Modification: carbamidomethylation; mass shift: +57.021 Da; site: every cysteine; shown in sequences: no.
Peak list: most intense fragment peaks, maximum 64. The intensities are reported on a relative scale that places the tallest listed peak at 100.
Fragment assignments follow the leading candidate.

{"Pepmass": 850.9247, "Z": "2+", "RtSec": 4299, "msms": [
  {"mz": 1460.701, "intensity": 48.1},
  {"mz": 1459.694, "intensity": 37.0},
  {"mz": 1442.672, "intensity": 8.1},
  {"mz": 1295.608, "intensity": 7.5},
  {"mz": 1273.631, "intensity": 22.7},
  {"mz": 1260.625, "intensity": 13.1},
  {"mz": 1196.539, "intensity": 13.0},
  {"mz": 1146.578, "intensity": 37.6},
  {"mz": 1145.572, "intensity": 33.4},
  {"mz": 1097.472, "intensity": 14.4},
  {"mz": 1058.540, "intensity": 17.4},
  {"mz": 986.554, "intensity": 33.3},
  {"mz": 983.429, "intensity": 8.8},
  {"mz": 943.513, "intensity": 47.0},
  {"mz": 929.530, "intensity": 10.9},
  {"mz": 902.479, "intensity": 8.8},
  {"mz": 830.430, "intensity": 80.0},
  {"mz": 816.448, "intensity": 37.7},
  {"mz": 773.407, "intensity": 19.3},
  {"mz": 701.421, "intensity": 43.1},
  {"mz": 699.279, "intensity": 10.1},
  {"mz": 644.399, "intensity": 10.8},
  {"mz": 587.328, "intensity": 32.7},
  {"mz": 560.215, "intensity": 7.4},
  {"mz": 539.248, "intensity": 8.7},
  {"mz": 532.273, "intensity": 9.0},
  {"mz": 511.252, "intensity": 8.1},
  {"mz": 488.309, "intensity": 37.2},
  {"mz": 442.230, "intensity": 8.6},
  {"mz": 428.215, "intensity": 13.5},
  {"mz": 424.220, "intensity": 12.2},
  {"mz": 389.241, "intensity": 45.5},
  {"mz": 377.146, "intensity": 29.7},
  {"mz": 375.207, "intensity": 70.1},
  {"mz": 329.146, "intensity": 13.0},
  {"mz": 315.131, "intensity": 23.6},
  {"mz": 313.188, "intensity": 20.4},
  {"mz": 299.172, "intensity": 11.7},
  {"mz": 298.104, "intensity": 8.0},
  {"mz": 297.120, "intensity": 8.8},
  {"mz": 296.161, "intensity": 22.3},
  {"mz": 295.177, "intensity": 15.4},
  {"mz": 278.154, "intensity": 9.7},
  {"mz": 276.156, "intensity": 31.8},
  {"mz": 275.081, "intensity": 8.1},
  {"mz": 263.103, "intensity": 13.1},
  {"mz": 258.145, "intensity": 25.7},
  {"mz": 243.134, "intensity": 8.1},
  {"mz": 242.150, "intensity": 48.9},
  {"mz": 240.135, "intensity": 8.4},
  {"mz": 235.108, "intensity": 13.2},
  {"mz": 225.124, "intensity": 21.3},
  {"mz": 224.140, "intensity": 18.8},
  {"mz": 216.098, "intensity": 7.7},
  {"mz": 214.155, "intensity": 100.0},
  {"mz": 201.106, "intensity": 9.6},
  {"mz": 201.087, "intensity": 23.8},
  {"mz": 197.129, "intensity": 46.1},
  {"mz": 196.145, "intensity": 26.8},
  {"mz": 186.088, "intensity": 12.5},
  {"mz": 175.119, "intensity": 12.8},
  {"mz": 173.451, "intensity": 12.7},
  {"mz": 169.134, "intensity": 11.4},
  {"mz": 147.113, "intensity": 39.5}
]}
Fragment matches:
175.119	y1
587.328	y5
773.407	y6
830.430	y7
943.513	y8
1058.540	y9
1145.572	y10
1273.631	y11
1459.694	y13
242.150	b2
299.172	b3
428.215	b4
1442.672	y13-NH3
224.140	b2-H2O
225.124	b2-NH3
539.248	b5-NH3
214.155	a2
297.120	int(QGE-H2O)
315.131	int(QGE)
1146.578	y10 isotope
1460.701	y13 isotope
Putative IDs:
1. IQGEQSDIGWGNQIR - 0.99
Modifications: none | Precursor mass error: +4.1 ppm | Bonds covered: 10 of 14 | Protein match: Peptide chain release factor 2 (prfB, D5RCA2) | Location: 250-264 | Order not shown by the fragments: I1-Q2, G11-I14

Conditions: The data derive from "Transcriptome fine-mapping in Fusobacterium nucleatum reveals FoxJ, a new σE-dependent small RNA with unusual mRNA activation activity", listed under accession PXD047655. The sample is from Fusobacterium nucleatum subsp. nucleatum ATCC 23726. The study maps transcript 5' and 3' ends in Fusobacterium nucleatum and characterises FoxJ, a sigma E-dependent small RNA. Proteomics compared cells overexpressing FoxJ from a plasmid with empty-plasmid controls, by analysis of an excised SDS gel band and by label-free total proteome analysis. Proteins were cut into peptides with trypsin. The peptide ions were fragmented by HCD; the mass spectrometer was Orbitrap Fusion.